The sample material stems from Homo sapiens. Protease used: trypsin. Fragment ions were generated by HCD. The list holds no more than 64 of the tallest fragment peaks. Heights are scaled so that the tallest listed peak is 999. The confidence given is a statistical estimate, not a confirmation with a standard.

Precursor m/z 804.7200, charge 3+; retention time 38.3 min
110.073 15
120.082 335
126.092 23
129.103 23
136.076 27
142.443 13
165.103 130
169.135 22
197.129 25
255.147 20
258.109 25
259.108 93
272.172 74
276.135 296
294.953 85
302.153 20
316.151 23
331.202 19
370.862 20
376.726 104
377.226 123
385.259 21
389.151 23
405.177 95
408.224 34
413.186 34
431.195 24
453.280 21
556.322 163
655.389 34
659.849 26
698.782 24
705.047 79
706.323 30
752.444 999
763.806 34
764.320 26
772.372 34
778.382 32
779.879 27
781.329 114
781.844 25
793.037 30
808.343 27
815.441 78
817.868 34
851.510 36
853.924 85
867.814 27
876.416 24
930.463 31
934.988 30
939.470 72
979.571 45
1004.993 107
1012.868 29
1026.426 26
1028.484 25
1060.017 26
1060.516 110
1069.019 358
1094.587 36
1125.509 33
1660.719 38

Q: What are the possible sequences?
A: FQEMK(ac)MQEHSDQVPVGNIPR (0.99)

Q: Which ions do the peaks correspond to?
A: 110.073 (imm(H)) | 120.082 (imm(F)) | 126.092 (imm(K(ac)-NH3)) | 169.135 (int VP-CO) | 197.129 (int VP) | 255.147 (y2-NH3) | 258.109 (int QE) | 259.108 (b2-NH3) | 272.172 (y2) | 276.135 (b2) | 302.153 (int MK(ac)) | 376.726 (y7(2+)) | 385.259 (y3) | 389.151 (int QEM) | 405.177 (b3) | 413.186 (int EMK(ac)-H2O) | 431.195 (int EMK(ac)) | 556.322 (y5) | 655.389 (y6) | 659.849 (y12(2+)) | 706.323 (b5) | 752.444 (y7) | 779.879 (y14-NH3(2+)) | 781.329 (b12(2+)) | 851.510 (y8) | 853.924 (y15(2+)) | 930.463 (y16-NH3(2+)) | 979.571 (y9) | 1060.017 (y18-H2O(2+)) | 1060.516 (y18-NH3(2+)) | 1069.019 (y18(2+)) | 1094.587 (y10) | 1660.719 (b13)

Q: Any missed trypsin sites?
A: Missed cleavages: none.

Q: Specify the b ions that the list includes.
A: b2, b3, b5, b12 and b13.

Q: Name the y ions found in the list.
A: y2, y3, y5, y6, y7, y8, y9, y10, y12, y15 and y18.

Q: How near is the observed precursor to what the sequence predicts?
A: Error +0.8 ppm vs. calculated m/z 804.7193.